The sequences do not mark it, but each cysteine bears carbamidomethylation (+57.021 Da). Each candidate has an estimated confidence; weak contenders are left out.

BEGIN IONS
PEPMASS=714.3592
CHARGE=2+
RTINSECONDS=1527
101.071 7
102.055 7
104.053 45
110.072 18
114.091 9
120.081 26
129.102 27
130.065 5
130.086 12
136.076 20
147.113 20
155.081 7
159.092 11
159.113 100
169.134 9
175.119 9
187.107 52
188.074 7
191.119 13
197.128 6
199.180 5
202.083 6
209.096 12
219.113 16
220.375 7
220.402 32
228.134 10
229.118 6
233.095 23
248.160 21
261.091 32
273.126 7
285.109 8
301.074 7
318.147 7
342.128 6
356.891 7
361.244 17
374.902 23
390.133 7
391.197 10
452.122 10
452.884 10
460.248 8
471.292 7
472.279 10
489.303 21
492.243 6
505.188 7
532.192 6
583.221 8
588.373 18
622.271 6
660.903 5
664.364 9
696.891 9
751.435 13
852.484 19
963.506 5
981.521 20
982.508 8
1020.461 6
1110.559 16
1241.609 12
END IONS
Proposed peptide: SVMEETYVQITK (99%)
Chemical formula: C62H102N14O22S
Error: +1.7 ppm
Bond coverage: 10 of 11
From protein: Protein translocation protein SEC63 (SEC63, P14906)
Taxon: Saccharomyces cerevisiae
Stretches of unproven order: S1-V2
Peak assignments: 101.071 -> imm Q; 102.055 -> imm E; 104.053 -> imm M; 129.102 -> y1-18; 130.086 -> y1-17; 136.076 -> imm Y; 147.113 -> y1; 159.113 -> a2; 187.107 -> b2; 228.134 -> internal VQ; 233.095 -> internal ME-28; 248.160 -> y2; 261.091 -> internal ME; 318.147 -> b3; 361.244 -> y3; 390.133 -> internal MEE; 391.197 -> internal YVQ; 471.292 -> y4-18; 472.279 -> y4-17; 489.303 -> y4; 492.243 -> internal TYVQ; 588.373 -> y5; 751.435 -> y6; 852.484 -> y7; 963.506 -> y8-18; 981.521 -> y8; 1110.559 -> y9; 1241.609 -> y10

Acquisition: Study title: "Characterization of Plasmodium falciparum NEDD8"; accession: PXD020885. The sample derives from Saccharomyces cerevisiae. Experimental condition: strain: BY4741; material: anti-HA immunoprecipitate of cell lysate; genotype: wild type; treatment: anti-HA immunoprecipitation; medium: YPD; extract: in-gel tryptic digest. The enzyme used for digestion was trypsin. Precursors were fragmented using HCD; instrument: Q Exactive HF.